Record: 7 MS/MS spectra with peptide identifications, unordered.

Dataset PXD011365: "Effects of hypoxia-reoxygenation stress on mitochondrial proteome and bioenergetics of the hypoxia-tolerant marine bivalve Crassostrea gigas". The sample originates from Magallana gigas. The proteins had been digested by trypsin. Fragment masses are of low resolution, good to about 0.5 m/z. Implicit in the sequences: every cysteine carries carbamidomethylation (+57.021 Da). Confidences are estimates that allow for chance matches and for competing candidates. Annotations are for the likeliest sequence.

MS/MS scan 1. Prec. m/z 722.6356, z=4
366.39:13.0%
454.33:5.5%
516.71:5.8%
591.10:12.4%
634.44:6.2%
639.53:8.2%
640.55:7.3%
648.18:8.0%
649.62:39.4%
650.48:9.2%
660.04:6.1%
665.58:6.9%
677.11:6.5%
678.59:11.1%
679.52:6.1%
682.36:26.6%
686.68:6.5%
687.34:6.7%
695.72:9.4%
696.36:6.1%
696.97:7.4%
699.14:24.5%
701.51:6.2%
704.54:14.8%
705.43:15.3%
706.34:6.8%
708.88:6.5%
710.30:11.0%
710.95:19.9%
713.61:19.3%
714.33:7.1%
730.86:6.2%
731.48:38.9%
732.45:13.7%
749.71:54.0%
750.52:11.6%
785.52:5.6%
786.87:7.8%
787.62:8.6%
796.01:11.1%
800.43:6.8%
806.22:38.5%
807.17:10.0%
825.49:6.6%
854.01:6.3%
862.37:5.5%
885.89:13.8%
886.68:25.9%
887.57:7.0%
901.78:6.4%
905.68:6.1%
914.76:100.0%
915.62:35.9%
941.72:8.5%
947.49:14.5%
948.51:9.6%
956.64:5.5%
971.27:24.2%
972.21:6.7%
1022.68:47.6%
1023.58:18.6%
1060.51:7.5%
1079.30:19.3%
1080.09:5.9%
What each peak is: y6 = 634.44, y7 +P = 731.48, y7++ = 366.39, y12++ = 649.62, y13++ +V = 699.14, y14++ +T = 749.71, y15++ +I = 806.22, y16++ +C = 885.89, y16+++ = 591.10, y18++ +LG = 971.27, b8 = 800.43, b9 +F = 947.49, b10 +L = 1060.51, b12++ +GC = 639.53, b13++ +I = 695.72, b15++ +TV = 796.01, b19++ = 1022.68, b19+++ = 682.36, b20++ +L = 1079.30, y17++ or b26+++ = 914.76, y7 M+1 = 732.45, b9 M+1 = 948.51
Putative IDs:
- IKGGDVDDFLGCITVPIKDLPSTGIEK: highly likely

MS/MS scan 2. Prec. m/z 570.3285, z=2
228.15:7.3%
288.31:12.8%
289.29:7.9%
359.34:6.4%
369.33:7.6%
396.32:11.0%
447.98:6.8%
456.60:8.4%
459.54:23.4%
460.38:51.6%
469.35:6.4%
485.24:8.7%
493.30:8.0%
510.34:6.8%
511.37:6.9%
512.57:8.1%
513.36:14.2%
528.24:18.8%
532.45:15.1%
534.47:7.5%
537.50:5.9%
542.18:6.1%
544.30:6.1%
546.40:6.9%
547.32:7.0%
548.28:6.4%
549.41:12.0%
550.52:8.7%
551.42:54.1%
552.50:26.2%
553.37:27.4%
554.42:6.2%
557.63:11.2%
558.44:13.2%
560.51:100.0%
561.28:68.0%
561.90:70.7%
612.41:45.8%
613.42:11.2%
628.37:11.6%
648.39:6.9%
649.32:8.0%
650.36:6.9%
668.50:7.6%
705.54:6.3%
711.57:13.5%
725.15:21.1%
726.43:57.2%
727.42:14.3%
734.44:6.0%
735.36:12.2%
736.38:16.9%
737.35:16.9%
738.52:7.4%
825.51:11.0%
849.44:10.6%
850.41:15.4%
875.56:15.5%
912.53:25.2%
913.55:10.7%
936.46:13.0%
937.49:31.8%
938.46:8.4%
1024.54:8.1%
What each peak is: y2 +IR = 288.31, y5 +PNL = 612.41, y6 +N = 726.43, y7 +V = 825.51, y8 +S = 912.53, b2 +LN = 228.15, b5 +SVN = 528.24, b4-H2O = 396.32, b5-H2O = 510.34, b5-NH3 = 511.37, y5 M+1 = 613.42, y6 M+1 = 727.42, y8 M+1 = 913.55
Putative IDs:
- LNSVNPNLIR: almost certain

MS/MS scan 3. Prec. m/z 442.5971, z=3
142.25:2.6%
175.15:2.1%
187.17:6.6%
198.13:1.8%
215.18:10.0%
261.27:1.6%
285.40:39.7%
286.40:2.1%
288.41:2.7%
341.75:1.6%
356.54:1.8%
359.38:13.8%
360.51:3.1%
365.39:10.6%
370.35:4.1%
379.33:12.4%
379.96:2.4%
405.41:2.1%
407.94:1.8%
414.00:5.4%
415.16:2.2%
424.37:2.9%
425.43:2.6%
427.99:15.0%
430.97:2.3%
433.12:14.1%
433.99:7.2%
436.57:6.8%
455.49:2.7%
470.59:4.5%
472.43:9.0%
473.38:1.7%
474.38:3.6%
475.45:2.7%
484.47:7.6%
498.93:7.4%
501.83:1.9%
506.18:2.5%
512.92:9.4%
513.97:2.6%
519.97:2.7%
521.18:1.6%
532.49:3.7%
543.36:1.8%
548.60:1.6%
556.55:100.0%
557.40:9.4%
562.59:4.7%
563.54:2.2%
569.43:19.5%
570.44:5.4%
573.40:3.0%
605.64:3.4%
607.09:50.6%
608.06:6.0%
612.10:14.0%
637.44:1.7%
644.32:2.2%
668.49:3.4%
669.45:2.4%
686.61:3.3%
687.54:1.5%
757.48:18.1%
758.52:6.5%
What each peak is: y1 +R = 175.15, y3 +AI = 359.38, y4 +I = 472.43, y5 +P = 569.43, y5++ = 285.40, y9++ = 498.93, y10++ +D = 556.55, y11++ +T = 607.09, b2 +IT = 215.18, b6 = 644.32, b7 +L = 757.48, b7++ = 379.33, b8++ +P = 427.99, b9++ +I = 484.47, b10++ +A = 519.97, a2 = 187.17, y3 M+1 = 360.51, y4 M+1 = 473.38, y5 M+1 = 570.44, b7 M+1 = 758.52
Putative IDs:
- ITDGKELPIAIR: almost certain

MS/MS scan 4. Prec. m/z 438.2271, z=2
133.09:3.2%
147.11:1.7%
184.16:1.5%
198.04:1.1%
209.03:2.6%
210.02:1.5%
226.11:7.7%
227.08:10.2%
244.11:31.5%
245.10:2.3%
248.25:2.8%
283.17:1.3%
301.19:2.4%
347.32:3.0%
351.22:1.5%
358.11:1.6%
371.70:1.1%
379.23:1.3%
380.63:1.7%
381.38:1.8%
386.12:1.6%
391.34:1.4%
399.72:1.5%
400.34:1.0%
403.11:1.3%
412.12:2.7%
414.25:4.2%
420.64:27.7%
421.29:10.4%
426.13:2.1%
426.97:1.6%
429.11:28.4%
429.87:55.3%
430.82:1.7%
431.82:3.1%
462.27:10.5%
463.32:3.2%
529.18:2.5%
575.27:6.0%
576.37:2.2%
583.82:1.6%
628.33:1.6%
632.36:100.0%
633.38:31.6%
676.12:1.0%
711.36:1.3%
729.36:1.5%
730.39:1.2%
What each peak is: y2 +TK = 248.25, y3 +V = 347.32, y4 +D = 462.27, y5 +L = 575.27, y6 +G = 632.36, b2 +DQ = 244.11, b3 +G = 301.19, b4 +L = 414.25, b5 +D = 529.18, b2-H2O = 226.11, b2-NH3 = 227.08, precursor-H2O++ = 429.11, y4 M+1 = 463.32, y5 M+1 = 576.37, y6 M+1 = 633.38
Putative IDs:
- DQGLDVTK: almost certain

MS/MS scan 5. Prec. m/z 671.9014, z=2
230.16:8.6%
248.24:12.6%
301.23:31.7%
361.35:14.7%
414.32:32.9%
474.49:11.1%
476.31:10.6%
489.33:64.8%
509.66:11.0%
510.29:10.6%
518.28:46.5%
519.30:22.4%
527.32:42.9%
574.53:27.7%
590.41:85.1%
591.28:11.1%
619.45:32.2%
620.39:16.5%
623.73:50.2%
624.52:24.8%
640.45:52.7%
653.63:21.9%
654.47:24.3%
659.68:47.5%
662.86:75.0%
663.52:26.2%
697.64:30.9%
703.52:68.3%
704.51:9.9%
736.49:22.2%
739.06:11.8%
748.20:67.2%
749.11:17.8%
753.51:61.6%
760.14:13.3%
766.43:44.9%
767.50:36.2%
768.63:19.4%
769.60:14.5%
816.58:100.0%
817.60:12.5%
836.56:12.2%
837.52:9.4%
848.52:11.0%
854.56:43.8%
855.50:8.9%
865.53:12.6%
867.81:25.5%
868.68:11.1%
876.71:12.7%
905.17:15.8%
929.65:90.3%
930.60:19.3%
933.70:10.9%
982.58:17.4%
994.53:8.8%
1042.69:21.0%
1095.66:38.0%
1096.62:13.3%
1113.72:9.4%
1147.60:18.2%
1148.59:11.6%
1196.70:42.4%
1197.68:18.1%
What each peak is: y2 +TK = 248.24, y3 +L = 361.35, y4 +Q = 489.33, y5 +T = 590.41, y6 +L = 703.52, y7 +L = 816.58, y8 +L = 929.65, y9 +L = 1042.69, y10 +A = 1113.72, b2 +ND = 230.16, b3 +A = 301.23, b4 +L = 414.32, b5 +L = 527.32, b6 +L = 640.45, b7 +L = 753.51, b8 +T = 854.56, b9 +Q = 982.58, b10 +L = 1095.66, b11 +T = 1196.70, b5-NH3 = 510.29, b7-NH3 = 736.49, b8-H2O = 836.56, precursor-H2O++ = 662.86, y5 M+1 = 591.28, y6 M+1 = 704.51, y7 M+1 = 817.60, b8 M+1 = 855.50, y8 M+1 = 930.60, b10 M+1 = 1096.62, b11 M+1 = 1197.68
Putative IDs:
- NDALLLLTQLTK: almost certain

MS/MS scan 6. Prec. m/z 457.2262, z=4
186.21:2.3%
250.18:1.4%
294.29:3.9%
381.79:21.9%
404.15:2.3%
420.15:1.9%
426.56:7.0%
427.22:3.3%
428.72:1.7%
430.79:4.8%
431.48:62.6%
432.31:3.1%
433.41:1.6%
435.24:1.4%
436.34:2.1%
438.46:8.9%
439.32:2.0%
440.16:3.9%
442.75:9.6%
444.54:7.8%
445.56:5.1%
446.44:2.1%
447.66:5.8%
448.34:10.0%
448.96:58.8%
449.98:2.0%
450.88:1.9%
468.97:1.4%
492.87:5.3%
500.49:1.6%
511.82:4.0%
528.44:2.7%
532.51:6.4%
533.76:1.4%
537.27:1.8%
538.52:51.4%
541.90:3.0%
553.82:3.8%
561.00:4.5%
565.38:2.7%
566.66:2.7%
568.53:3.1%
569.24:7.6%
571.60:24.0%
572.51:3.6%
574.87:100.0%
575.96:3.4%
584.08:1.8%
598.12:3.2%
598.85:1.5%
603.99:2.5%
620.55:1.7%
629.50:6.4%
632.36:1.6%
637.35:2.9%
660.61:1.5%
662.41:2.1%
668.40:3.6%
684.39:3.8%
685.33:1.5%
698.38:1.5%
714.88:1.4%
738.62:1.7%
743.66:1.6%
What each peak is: y2 +FK = 294.29, y8++ = 528.44, y10++ +DS = 629.50, b5 = 569.24, b6 +D = 684.39, a2 = 186.21, y9+++ or b10-H2O+++ = 381.79, y4 or y13+++ = 538.52, y14+++ or y9++ = 571.60, b6 M+1 = 685.33
Putative IDs:
- NVHFADSFNKKDEFK: highly likely

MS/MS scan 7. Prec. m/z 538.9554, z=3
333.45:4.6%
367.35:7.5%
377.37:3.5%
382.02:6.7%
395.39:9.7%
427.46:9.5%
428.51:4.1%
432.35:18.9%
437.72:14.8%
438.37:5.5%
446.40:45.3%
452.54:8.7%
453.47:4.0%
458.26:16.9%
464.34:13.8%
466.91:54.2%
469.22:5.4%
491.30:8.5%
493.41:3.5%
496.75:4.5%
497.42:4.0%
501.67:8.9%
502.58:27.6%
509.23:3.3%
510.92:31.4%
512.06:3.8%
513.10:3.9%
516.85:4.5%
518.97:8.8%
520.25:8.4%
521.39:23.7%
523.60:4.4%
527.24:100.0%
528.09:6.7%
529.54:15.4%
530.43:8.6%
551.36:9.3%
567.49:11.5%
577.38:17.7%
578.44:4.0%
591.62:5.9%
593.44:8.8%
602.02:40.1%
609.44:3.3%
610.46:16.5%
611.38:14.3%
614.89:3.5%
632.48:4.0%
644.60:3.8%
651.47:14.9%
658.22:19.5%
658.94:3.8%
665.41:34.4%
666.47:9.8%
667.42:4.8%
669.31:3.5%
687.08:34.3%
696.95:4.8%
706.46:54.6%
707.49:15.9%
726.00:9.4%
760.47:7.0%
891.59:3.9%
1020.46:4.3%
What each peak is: y3 +VMK = 377.37, y4 +S = 464.34, y5 +L = 577.38, y6 +E = 706.46, y8++ +PE = 466.91, y10++ +RN = 602.02, y11++ +I = 658.22, y12++ +G = 687.08, b9++ = 520.25, b5-H2O = 551.36, b6-H2O = 665.41, b9-H2O++ = 510.92, b10-H2O++ = 567.49, b13-H2O++ = 726.00, b8-H2O++ or y4-H2O = 446.40, y5 M+1 = 578.44, b6-H2O M+1 = 666.47, y6 M+1 = 707.49
Putative IDs:
- ELGIRNPEELSVMK: almost certain